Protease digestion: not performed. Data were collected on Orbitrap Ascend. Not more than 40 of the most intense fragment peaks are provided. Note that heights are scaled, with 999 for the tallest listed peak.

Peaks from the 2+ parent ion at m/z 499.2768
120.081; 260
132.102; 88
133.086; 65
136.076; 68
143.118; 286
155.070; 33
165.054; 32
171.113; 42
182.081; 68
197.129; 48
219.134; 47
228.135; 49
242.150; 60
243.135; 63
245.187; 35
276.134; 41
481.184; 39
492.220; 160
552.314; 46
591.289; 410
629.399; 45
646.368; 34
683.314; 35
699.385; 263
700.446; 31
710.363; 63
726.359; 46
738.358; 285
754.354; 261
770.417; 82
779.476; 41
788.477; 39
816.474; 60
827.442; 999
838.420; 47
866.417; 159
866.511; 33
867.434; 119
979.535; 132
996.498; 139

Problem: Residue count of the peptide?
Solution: Residues: 9.

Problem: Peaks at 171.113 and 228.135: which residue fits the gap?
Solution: The gap amounts to 57.022; the matching residue is glycine (G) at residue mass 57.021.

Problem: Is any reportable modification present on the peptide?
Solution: No, nothing to report.

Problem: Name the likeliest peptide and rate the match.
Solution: GLGAFRTLY, 0.99

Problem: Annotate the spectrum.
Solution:
120.081 imm(F)
136.076 imm(Y)
143.118 a2
171.113 b2
182.081 y1
228.135 b3
242.150 int. LGA
276.134 int. GAF
552.314 y4
699.385 y5
770.417 y6
788.477 a8
816.474 b8
827.442 y7

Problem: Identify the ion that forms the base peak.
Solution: The ion y7 accounts for m/z 827.442: the last 7 residues (GAFRTLY), charge 1+.